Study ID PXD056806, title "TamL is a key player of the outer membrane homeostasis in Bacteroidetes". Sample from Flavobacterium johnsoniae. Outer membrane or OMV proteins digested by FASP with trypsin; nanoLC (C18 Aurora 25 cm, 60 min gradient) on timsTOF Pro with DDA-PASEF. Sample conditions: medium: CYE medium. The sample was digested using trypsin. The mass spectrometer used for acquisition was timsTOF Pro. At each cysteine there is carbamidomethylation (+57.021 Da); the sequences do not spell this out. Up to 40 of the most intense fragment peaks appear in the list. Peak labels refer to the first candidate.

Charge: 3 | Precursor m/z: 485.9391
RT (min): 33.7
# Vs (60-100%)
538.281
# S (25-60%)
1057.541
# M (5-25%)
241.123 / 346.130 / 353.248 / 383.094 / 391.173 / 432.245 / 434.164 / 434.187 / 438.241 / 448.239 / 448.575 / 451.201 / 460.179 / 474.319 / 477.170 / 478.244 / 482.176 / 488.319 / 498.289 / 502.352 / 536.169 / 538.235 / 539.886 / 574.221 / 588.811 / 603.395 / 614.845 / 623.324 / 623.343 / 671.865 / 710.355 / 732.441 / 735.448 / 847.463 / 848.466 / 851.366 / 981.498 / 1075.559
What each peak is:
502.352,y_4
603.395,y_5 +T
732.441,y_6 +E
847.463,y_7 +D
1075.559,y_9 +PM
538.281,y_9(2+)
623.343,y_11(2+) +GI
671.865,y_12(2+) +P
1057.541,y_9-H2O
477.170,internal MDET
574.221,internal PMDET
Candidates, best first:
1) LPGIPMDETKKAR (prob. 99%)
Mods: none | Chemical formula: C63H110N18O19S | Calculated mass: 1454.7915 Da | Share of listed intensity explained: 45% | Cleavages seen: 7 of 12 | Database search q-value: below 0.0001 | Species: Flavobacterium johnsoniae | Observed mass: 1454.795 Da | Order taken from the database: G3-I4, P5-M6, K10-R13